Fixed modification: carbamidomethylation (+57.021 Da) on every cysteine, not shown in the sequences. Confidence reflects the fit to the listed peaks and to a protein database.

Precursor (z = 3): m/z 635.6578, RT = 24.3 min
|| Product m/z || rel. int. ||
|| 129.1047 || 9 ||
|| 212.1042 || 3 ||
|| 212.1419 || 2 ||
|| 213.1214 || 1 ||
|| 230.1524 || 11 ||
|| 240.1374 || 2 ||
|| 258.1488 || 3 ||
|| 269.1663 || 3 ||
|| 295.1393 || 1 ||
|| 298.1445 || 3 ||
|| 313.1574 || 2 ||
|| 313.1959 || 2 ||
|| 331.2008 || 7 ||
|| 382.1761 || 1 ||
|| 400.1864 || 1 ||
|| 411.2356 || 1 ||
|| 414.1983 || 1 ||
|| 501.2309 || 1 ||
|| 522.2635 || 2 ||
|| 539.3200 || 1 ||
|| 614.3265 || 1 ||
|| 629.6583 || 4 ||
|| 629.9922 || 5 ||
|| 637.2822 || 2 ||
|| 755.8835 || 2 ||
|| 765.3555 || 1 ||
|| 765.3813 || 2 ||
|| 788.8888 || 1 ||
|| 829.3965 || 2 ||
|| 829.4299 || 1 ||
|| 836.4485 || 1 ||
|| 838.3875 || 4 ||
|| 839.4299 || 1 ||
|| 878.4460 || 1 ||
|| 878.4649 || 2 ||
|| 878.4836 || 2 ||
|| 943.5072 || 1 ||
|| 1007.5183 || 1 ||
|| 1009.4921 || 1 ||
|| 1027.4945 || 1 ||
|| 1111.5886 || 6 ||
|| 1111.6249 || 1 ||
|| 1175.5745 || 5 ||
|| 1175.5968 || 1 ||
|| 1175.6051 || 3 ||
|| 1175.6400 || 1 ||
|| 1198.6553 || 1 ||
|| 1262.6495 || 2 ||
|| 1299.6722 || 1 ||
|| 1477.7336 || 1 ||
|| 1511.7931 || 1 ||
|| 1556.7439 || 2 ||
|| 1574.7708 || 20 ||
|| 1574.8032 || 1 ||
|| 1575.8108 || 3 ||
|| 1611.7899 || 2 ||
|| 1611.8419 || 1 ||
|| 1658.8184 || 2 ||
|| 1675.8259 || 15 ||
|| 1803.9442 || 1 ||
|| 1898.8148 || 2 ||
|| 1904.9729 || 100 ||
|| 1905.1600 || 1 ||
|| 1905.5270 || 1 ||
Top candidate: TKTPNTSPAELKDM[Oxidation]VEK
Confidence: 99%
Mods: oxidation on M14
Chemical formula: C80H137N21O30S
Calculated monoisotopic mass: 1903.9561 Da
Precursor mass error: -2.4 ppm
Intensity explained: 77%
Cleavages seen: 11 of 16
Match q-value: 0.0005
Fragment ions: 129.10 -> y1-H2O | 212.14 -> b2-H2O | 213.12 -> b2-NH3 | 230.15 -> b2 | 258.15 -> y2-H2O | 331.20 -> b3 | 400.19 -> int(PNTS) | 414.20 -> int(TPNT) | 522.26 -> y4 | 539.32 -> int(PAELK) | 614.33 -> prec-CH4SO+++ | 629.66 -> prec-H2O+++ | 629.99 -> prec-NH3+++ | 637.28 -> y5 | 765.38 -> y6 | 829.40 -> y15-H2O++ | 878.46 -> y7 | 1007.52 -> y8 | 1009.49 -> b10-H2O | 1027.49 -> b10 | 1175.60 -> y10 | 1262.65 -> y11 | 1477.73 -> y13 | 1556.74 -> y14-H2O | 1574.77 -> y14 | 1611.79 -> b15-H2O | 1611.84 -> y15-CH4SO | 1658.82 -> y15-NH3 | 1675.83 -> y15 | 1803.94 -> y16 | 1904.97 -> prec

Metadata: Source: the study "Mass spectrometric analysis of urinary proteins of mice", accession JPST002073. The sample is from Mus musculus. Recorded for this sample: material: urine. The digesting enzyme was trypsin. Instrument for these spectra: TripleTOF 5600.